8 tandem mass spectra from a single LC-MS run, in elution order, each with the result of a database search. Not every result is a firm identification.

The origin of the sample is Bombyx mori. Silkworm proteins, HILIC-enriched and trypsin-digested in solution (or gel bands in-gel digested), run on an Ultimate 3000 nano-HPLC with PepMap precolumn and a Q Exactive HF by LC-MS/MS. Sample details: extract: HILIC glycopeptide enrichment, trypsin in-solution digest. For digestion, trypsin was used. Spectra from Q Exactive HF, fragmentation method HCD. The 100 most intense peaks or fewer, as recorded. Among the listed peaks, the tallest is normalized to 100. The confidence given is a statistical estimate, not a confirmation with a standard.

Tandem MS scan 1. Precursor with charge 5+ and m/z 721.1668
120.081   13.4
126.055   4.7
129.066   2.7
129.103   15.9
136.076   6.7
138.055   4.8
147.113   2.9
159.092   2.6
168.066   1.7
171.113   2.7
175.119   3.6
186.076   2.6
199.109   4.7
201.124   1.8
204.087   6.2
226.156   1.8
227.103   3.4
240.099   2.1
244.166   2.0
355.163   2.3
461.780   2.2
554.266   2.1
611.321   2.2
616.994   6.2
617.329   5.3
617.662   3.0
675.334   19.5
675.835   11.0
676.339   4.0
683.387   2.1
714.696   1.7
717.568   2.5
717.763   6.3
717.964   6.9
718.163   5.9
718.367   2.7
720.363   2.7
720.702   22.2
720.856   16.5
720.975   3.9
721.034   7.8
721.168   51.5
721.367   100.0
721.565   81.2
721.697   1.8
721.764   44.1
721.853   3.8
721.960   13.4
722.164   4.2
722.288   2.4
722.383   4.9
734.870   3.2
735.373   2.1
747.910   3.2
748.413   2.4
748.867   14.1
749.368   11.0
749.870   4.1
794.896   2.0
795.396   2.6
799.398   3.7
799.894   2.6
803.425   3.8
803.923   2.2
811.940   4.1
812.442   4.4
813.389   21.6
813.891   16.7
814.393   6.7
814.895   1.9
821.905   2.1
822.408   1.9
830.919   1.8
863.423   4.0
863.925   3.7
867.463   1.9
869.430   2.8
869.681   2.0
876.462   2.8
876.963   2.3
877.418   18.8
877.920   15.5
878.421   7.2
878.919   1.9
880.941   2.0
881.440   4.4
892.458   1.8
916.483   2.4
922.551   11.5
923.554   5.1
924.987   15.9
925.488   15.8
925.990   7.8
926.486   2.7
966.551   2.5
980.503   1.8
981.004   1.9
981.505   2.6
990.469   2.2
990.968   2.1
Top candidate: [Carbamidomethyl]-RPQDNLRPEGEFEQPEQEEWKPAERPKPK (low, 55%); else RPQD[Carbamidomethyl]NLRPEGEFEQPEQEEWKPAERPKPK (very low, 5%)
Fragment matches for the leading candidate: precursor^5+ iso1 at 721.367; precursor^5+ iso2 at 721.565; precursor^5+ at 721.168; precursor^5+ iso3 at 721.764; b13^2+ at 813.389; b11^2+ at 675.334; b14^2+ at 877.418; b13^2+ iso1 at 813.891; y1-18 at 129.103; y15^2+ at 924.987; y15^2+ iso1 at 925.488; b14^2+ iso1 at 877.920; b12^2+ at 748.867; immonium F at 120.081; y8 at 922.551; b12^2+ iso1 at 749.368; b11^2+ iso1 at 675.835; y15^2+ iso2 at 925.990; b14^2+ iso2 at 878.421; precursor-17^5+ iso1 at 717.964; b13^2+ iso2 at 814.393; precursor-17^5+ at 717.763; y15^3+ at 616.994; precursor-17^5+ iso2 at 718.163; y15^3+ iso1 at 617.329; y8 iso1 at 923.554; int. PE-28 at 199.109; y13^2+ iso1 at 812.442; b12^2+ iso2 at 749.870; y13^2+ at 811.940; b11^2+ iso2 at 676.339; y13-17^2+ at 803.425; int. PE at 227.103; y12^2+ at 747.910; y15^3+ iso2 at 617.662; y1 at 147.113; y14^2+ at 876.462; precursor-17^5+ iso3 at 718.367; y15^2+ iso3 at 926.486; immonium W at 159.092; y16-17^2+ iso2 at 981.505; precursor-18^5+ at 717.568; y12^2+ iso1 at 748.413; y15-17^2+ at 916.483; y14^2+ iso1 at 876.963; int. EQP at 355.163; y8^2+ at 461.780; y13-17^2+ iso1 at 803.923; b16^2+ at 990.469; b16^2+ iso1 at 990.968; y11^2+ at 683.387; b4 at 554.266; y2 at 244.166; y16-17^2+ iso1 at 981.004; b13^2+ iso3 at 814.895; b14^2+ iso3 at 878.919; y14-18^2+ at 867.463; y2-18 at 226.156; y16-17^2+ at 980.503

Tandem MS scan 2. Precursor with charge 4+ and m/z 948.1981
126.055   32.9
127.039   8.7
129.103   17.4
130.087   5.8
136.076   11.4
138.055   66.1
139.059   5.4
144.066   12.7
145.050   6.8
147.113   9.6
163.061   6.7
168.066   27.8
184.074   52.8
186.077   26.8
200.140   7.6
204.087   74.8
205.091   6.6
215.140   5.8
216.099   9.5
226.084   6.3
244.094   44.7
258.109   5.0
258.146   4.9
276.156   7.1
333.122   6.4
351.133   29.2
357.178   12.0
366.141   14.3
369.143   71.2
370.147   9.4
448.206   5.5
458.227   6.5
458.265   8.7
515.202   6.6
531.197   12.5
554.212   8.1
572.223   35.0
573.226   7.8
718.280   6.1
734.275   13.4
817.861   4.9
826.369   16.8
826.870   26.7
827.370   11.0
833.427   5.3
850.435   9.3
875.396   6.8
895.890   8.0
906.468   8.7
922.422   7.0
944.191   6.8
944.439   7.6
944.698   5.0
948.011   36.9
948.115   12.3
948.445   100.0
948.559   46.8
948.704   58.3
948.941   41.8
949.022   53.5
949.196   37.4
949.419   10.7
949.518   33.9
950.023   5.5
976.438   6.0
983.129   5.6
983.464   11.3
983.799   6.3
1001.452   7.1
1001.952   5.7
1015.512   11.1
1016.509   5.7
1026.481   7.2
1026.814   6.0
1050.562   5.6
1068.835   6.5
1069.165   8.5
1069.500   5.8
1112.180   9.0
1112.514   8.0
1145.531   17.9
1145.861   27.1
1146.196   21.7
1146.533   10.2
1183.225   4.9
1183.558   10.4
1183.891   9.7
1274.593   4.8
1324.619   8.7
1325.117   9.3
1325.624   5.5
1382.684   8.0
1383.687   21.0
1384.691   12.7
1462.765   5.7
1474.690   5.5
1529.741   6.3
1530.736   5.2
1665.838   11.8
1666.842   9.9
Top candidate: [Carbamidomethyl]-ADITEQEGEITSTSAAKPEDVSNDTEPQKVNGDEK (very low, 35%)
Fragment matches: b2 at 244.094; y1-18 at 129.103; b3 at 357.178; y1 at 147.113; a2 at 216.099; y2 at 276.156; b4 at 458.227; b2-18 at 226.084; y1-17 at 130.087; y4 at 448.206; y2-18 at 258.146

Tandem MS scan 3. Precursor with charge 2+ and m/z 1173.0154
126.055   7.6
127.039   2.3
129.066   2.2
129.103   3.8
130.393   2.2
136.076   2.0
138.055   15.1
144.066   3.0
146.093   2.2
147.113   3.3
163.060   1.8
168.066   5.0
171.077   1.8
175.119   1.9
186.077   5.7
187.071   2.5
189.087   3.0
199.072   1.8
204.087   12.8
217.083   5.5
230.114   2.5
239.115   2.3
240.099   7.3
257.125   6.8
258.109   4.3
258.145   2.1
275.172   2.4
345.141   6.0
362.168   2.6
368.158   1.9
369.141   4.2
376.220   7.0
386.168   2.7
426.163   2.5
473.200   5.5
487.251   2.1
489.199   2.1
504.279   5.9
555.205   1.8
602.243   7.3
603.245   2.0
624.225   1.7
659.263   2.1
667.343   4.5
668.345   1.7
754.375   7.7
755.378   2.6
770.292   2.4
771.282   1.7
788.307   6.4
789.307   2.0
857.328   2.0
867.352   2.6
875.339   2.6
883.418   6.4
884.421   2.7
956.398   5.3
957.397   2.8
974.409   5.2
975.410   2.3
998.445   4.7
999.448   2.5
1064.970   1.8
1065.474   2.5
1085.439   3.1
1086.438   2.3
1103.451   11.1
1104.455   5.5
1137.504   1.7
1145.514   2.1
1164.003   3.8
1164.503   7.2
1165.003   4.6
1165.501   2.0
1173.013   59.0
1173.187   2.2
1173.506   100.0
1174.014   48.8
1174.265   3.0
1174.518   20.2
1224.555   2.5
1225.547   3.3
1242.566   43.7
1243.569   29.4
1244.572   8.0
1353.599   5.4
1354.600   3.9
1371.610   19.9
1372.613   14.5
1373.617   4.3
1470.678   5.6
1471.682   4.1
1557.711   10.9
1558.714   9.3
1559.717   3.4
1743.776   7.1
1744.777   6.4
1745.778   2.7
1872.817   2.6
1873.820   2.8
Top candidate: SEQQEGESVEPFDESYQTQK (high, 99%)
Elemental formula: C98H145N25O42
Calculated monoisotopic mass: 2343.9979 Da
Precursor mass error: +7.8 ppm
Matched intensity: 88%
Bond coverage: 18 of 19
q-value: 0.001
Protein's organism: Bombyx mori
Stretches of unproven order: S1-E2
Fragment matches: precursor^2+ iso1 at 1173.506; precursor^2+ at 1173.013; precursor^2+ iso2 at 1174.014; y10 at 1242.566; y10 iso1 at 1243.569; precursor^2+ iso3 at 1174.518; y11 at 1371.610; y11 iso1 at 1372.613; b10 at 1103.451; y13 at 1557.711; y13 iso1 at 1558.714; y10 iso2 at 1244.572; y6 at 754.375; b5 at 602.243; int. EQ-18 at 240.099; precursor-17^2+ at 1164.503; y15 at 1743.776; y3 at 376.220; int. QQ at 257.125; b7 at 788.307; y7 at 883.418; y15 iso1 at 1744.777; b3 at 345.141; y4 at 504.279; y12 at 1470.678; b10 iso1 at 1104.455; b4 at 473.200; b2 at 217.083; y11-18 at 1353.599; b9-18 at 956.398; b9 at 974.409; y8 at 998.445; precursor-17^2+ iso1 at 1165.003; y5 at 667.343; int. EQ at 258.109; y11 iso2 at 1373.617; y12 iso1 at 1471.682; y11-18 iso1 at 1354.600; precursor-18^2+ at 1164.003; y1-18 at 129.103; y13 iso2 at 1559.717; y10-17 at 1225.547; y1 at 147.113; b10-18 at 1085.439; a2 at 189.087; b9-18 iso1 at 957.397; y16 iso1 at 1873.820; int. EQQ at 386.168; y7 iso1 at 884.421; y15 iso2 at 1745.778; y6 iso1 at 755.378; b8 at 875.339; y16 at 1872.817; int. QT at 230.114; y18^2+ iso1 at 1065.474; y10-18 at 1224.555; int. EG at 187.071; y8 iso1 at 999.448; y2 at 275.172; b7-18 at 770.292; b9 iso1 at 975.410; b10-18 iso1 at 1086.438; int. EPFD at 489.199; y4-17 at 487.251; b6 at 659.263; y9 at 1145.514; y2-17 at 258.145; b8-18 at 857.328; immonium Y at 136.076; precursor-17^2+ iso2 at 1165.501; b7 iso1 at 789.307; b5 iso1 at 603.245; int. EQQ-18 at 368.158; y18^2+ at 1064.970; b2-18 at 199.072; b7-17 at 771.282; y5 iso1 at 668.345

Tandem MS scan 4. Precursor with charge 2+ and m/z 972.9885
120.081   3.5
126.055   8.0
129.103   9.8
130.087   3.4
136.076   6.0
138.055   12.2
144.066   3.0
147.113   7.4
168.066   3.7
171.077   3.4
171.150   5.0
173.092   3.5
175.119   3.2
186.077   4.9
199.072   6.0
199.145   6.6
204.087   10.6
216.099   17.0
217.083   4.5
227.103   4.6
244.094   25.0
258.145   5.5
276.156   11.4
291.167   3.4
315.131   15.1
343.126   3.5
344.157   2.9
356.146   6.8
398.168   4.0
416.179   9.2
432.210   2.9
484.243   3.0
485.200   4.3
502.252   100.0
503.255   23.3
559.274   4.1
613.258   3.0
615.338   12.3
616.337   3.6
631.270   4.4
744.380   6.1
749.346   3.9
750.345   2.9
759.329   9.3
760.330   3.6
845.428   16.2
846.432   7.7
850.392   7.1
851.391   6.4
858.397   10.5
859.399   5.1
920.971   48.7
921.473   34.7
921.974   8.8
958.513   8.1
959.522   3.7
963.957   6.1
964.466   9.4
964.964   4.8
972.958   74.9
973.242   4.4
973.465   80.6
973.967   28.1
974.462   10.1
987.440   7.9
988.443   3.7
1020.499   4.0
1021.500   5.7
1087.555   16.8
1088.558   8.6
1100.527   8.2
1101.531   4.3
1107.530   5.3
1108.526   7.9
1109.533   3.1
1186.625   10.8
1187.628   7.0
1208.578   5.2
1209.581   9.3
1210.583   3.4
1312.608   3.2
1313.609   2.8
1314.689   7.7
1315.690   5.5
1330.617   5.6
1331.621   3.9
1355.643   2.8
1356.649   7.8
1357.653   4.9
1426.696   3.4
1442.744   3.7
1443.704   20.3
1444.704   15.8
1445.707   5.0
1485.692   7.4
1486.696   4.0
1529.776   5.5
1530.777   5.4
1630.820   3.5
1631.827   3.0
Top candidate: [Carbamidomethyl]-GEATSQQVEITEIPEEK (low, 45%); else GE[Carbamidomethyl]ATSQQVEITEIPEEK (very low, 15%)
Fragment matches for the leading candidate: y4 at 502.252; b2 at 244.094; y4 iso1 at 503.255; b13 at 1443.704; a2 at 216.099; y9 at 1087.555; y7 at 845.428; b13 iso1 at 1444.704; b3 at 315.131; y5 at 615.338; y2 at 276.156; y10 at 1186.625; b8 at 858.397; y1-18 at 129.103; precursor-17^2+ at 964.466; b7 at 759.329; b4 at 416.179; y9 iso1 at 1088.558; b10 at 1100.527; y8 at 958.513; b9 at 987.440; y11 at 1314.689; y7 iso1 at 846.432; y1 at 147.113; y10 iso1 at 1187.628; int. PEE at 356.146; y6 at 744.380; b12 at 1330.617; y13 at 1529.776; y2-18 at 258.145; y11 iso1 at 1315.690; y13 iso1 at 1530.777; b8 iso1 at 859.399; b13 iso2 at 1445.707; precursor-17^2+ iso1 at 964.964; int. PE at 227.103; b6 at 631.270; b10 iso1 at 1101.531; b5-18 at 485.200; b4-18 at 398.168; b12 iso1 at 1331.621; y12 at 1442.744; b9 iso1 at 988.443; y8 iso1 at 959.522; b7 iso1 at 760.330; y5 iso1 at 616.337; y14 at 1630.820; int. AT at 173.092; y1-17 at 130.087; b12-18 at 1312.608; b6-18 at 613.258; y14 iso1 at 1631.827; y4-18 at 484.243; int. SQQ at 344.157; b12-18 iso1 at 1313.609

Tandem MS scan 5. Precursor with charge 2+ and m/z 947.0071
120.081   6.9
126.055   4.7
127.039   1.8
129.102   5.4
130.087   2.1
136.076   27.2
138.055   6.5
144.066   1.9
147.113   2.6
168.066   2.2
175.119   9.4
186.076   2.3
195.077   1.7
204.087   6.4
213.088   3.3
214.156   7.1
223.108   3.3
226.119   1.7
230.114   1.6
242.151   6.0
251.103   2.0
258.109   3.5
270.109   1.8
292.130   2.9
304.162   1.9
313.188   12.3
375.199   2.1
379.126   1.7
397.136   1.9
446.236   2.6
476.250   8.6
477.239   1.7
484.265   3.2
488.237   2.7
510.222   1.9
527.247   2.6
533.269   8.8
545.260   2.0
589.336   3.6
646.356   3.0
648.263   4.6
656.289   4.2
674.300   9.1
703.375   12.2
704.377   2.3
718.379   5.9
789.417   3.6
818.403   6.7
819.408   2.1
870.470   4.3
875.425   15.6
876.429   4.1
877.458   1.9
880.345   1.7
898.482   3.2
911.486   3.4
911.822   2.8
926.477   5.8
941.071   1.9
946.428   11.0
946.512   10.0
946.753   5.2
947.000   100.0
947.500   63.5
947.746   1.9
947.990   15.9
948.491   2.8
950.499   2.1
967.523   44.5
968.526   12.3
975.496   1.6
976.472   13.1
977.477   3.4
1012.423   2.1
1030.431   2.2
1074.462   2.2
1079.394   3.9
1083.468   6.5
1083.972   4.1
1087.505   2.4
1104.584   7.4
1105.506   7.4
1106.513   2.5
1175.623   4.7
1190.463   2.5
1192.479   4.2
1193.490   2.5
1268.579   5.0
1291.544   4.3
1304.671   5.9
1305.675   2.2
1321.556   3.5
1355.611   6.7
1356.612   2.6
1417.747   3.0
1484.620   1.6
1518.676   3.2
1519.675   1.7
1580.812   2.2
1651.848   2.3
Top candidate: [Carbamidomethyl]-ALAYIEAHPPSPSVVER (medium, 70%)
Fragment matches: precursor^2+ at 947.000; precursor^2+ iso1 at 947.500; y9 at 967.523; immonium Y at 136.076; y9 iso1 at 968.526; b3 at 313.188; y1 at 175.119; b4 at 476.250; y10 at 1104.584; a2 at 214.156; b2 at 242.151; b6 at 718.379; b12 at 1304.671; b8 at 926.477; y11 at 1175.623; y8 at 870.470; b7 at 789.417; b5 at 589.336; a8 at 898.482; y9^2+ at 484.265; y13 at 1417.747; y15 at 1651.848; b12 iso1 at 1305.675; y14 at 1580.812; y9-17 at 950.499; y2 at 304.162; int. AYIE at 477.239

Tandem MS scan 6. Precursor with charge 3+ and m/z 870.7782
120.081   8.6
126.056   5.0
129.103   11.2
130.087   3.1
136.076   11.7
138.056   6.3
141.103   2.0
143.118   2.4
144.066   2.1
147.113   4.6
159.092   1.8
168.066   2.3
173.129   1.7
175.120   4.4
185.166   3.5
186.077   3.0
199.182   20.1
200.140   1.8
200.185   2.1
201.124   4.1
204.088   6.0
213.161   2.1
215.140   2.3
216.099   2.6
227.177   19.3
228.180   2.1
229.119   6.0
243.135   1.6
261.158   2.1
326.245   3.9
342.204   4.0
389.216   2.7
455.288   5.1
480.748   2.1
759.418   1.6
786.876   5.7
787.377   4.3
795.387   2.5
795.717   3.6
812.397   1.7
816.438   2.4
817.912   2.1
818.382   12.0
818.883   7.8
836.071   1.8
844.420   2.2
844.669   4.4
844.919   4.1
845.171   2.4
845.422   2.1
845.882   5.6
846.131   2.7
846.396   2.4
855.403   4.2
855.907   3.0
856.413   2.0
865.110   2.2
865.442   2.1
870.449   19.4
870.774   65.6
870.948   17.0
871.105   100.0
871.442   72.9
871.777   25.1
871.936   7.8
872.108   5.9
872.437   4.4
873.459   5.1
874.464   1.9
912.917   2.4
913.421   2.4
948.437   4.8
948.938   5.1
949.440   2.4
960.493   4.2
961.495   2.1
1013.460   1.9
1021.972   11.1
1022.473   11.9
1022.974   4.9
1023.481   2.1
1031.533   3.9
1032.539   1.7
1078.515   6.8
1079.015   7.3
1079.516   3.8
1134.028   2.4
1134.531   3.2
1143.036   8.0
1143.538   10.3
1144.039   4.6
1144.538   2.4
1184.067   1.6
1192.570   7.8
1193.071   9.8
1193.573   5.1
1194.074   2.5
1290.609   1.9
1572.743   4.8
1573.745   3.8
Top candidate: LLVEIFADHPGQSGDASGGAGGK[Carbamidomethyl]GAGGK (medium, 70%)
Fragment matches: precursor^3+ iso1 at 871.105; precursor^3+ iso2 at 871.442; precursor^3+ at 870.774; precursor^3+ iso3 at 871.777; a2 at 199.182; b2 at 227.177; y23^2+ iso1 at 1022.473; y1-18 at 129.103; y23^2+ at 1021.972; y25^2+ iso1 at 1143.538; y26^2+ iso1 at 1193.071; immonium F at 120.081; y25^2+ at 1143.036; y26^2+ at 1192.570; y24^2+ iso1 at 1079.015; y24^2+ at 1078.515; int. VE at 229.119; y19^2+ at 786.876; b4 at 455.288; y22^2+ iso1 at 948.938; y11 at 873.459; y26^2+ iso2 at 1193.573; y23^2+ iso2 at 1022.974; y19 at 1572.743; y22^2+ at 948.437; y1 at 147.113; y25^2+ iso2 at 1144.039; y19^2+ iso1 at 787.377; y12 at 960.493; y20^2+ at 855.403; int. VE-28 at 201.124; int. LVE at 342.204; b3 at 326.245; y13 at 1031.533; y19 iso1 at 1573.745; y24^2+ iso2 at 1079.516; y26^3+ iso1 at 795.717; int. LV-28 at 185.166; y25-18^2+ iso1 at 1134.531; y1-17 at 130.087; y20^2+ iso1 at 855.907; y5 at 389.216; int. QS at 216.099; y26^3+ at 795.387; y26^2+ iso3 at 1194.074; y21^2+ iso1 at 913.421; y22^2+ iso2 at 949.440; y25^2+ iso3 at 1144.538; y10 at 816.438; y21^2+ at 912.917; y20-18^2+ at 846.396; y25-18^2+ at 1134.028; int. EI-28 at 215.140; a2 iso1 at 200.185; int. LV at 213.161; y12 iso1 at 961.495; y3 at 261.158; y23^2+ iso3 at 1023.481; b2 iso1 at 228.180; y12^2+ at 480.748; y20^2+ iso2 at 856.413; y23-17^2+ at 1013.460; y16 at 1290.609; y11 iso1 at 874.464; y13 iso1 at 1032.539; int. EI at 243.135; y9 at 759.418

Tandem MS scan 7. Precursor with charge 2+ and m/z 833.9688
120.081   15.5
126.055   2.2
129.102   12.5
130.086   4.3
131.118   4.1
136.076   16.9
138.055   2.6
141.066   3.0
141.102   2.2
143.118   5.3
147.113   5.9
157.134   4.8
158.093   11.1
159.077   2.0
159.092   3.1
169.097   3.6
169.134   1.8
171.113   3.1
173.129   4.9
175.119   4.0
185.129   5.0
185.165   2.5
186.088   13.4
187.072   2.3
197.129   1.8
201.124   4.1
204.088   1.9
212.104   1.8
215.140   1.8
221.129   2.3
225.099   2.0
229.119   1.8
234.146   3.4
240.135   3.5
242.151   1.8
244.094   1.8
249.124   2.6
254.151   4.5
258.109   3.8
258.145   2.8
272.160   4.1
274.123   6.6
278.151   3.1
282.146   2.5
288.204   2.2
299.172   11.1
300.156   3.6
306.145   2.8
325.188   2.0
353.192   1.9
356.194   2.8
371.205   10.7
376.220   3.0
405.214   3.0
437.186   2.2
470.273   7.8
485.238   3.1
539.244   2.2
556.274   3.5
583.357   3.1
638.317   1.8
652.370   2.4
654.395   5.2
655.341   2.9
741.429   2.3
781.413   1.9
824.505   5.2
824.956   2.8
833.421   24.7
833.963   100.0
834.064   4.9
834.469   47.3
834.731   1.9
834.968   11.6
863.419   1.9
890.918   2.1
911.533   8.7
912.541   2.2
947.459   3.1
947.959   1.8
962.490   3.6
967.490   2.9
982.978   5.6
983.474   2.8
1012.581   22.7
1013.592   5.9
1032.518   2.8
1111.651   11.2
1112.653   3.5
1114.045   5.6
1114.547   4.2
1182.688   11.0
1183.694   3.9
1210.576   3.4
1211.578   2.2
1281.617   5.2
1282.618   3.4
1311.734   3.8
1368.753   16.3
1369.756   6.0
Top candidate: NALGEAVTSGIAIVHSK (high, 99%)
Elemental formula: C72H123N21O24
Calculated monoisotopic mass: 1665.9050 Da
Precursor mass error: +10.8 ppm
Matched intensity: 69%
Bond coverage: 14 of 16
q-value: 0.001
Protein's organism: Bombyx mori
Stretches of unproven order: N1-A2, G10-I11
Fragment matches: precursor^2+ at 833.963; precursor^2+ iso1 at 834.469; y10 at 1012.581; y14 at 1368.753; b2 at 186.088; y1-18 at 129.102; precursor^2+ iso2 at 834.968; y11 at 1111.651; a2 at 158.093; b3 at 299.172; y12 at 1182.688; y3 at 371.205; y9 at 911.533; y4 at 470.273; y14 iso1 at 1369.756; y1 at 147.113; y10 iso1 at 1013.592; int. LG-28 at 143.118; y8 at 824.505; y6 at 654.395; int. AL at 185.129; int. VT-28 at 173.129; int. AL-28 at 157.134; int. AVT-18 at 254.151; y1-17 at 130.086; int. AVT at 272.160; int. VT at 201.124; y12 iso1 at 1183.694; int. GEA at 258.109; y13 at 1311.734; int. LGE at 300.156; int. SGI-18 at 240.135; y11 iso1 at 1112.653; b6 at 556.274; y2 at 234.146; int. LG at 171.113; b5 at 485.238; y5 at 583.357; b7 at 655.341; precursor-18^2+ at 824.956; b4 at 356.194; int. SGI at 258.145; b3-17 at 282.146; int. GE at 187.072; y9 iso1 at 912.541; b6-17 at 539.244; int. GE-28 at 159.077; int. HS at 225.099; y3-18 at 353.192; int. ALG at 242.151; b7-17 at 638.317

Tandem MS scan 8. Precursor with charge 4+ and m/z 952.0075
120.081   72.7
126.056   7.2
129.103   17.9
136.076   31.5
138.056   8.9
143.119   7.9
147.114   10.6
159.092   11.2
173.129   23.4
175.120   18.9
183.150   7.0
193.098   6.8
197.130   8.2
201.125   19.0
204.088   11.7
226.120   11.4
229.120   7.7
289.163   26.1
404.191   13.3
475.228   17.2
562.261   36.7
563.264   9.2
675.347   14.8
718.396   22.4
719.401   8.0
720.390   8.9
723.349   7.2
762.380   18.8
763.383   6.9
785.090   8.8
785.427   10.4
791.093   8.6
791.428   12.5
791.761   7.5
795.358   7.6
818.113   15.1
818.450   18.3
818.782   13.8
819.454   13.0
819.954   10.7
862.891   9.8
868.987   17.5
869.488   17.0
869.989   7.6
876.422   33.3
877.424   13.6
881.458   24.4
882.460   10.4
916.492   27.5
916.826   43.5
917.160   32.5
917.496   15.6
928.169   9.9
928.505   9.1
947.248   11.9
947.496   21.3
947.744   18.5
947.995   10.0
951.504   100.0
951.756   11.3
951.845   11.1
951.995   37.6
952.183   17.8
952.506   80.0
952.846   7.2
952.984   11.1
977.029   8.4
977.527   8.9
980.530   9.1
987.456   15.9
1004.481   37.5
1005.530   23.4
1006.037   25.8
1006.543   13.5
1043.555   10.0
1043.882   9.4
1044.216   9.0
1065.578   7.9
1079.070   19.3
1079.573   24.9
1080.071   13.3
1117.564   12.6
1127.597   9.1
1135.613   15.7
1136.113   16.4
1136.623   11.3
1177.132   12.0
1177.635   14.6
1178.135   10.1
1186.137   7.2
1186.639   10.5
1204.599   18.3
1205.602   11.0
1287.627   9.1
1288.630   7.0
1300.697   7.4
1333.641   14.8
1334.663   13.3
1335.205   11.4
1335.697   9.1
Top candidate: TVTVSHSTTKPISVGAAVSEGFITVESIQNSLSADNR picked at isotope +2 (high, 99%)
Elemental formula: C162H268N46O59
Calculated monoisotopic mass: 3801.9385 Da
Matched intensity: 58%
Bond coverage: 19 of 36
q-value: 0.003
Stretches of unproven order: T1-V2, T3-V18, S19-E20
Fragment matches: precursor^4+ at 951.504; immonium F at 120.081; y9 at 1004.481; y5 at 562.261; y8 at 876.422; y2 at 289.163; b21^2+ iso1 at 1006.037; b22^2+ iso1 at 1079.573; b21^2+ at 1005.530; a2 at 173.129; precursor-17^4+ iso1 at 947.496; b22^2+ at 1079.070; b2 at 201.125; y1 at 175.120; y7 at 762.380; precursor-17^4+ iso2 at 947.744; y11 at 1204.599; b18^2+ at 868.987; y4 at 475.228; b18^2+ iso1 at 869.488; b23^2+ iso1 at 1136.113; y9-17 at 987.456; b23^2+ at 1135.613; y12 at 1333.641; y6 at 675.347; b24-18^2+ iso1 at 1177.635; y8 iso1 at 877.424; b21^2+ iso2 at 1006.543; y3 at 404.191; b22^2+ iso2 at 1080.071; y10 at 1117.564; b24^3+ iso1 at 791.428; b24-18^2+ at 1177.132; precursor-17^4+ at 947.248; b27-17^2+ at 1335.205; b23^2+ iso2 at 1136.623; precursor^4+ iso1 at 951.756; y11 iso1 at 1205.602; b24^2+ iso1 at 1186.639; b24-18^2+ iso2 at 1178.135; precursor-17^4+ iso3 at 947.995; b31^3+ at 1043.555; b31^3+ iso1 at 1043.882; y5 iso1 at 563.264; b27-17^2+ iso1 at 1335.697; b31^3+ iso2 at 1044.216; b20^2+ iso1 at 977.527; b24^3+ at 791.093; b20^2+ at 977.029; int. VE at 229.120; b18^2+ iso2 at 869.989; b24^3+ iso2 at 791.761; b24^2+ at 1186.137; y7 iso1 at 763.383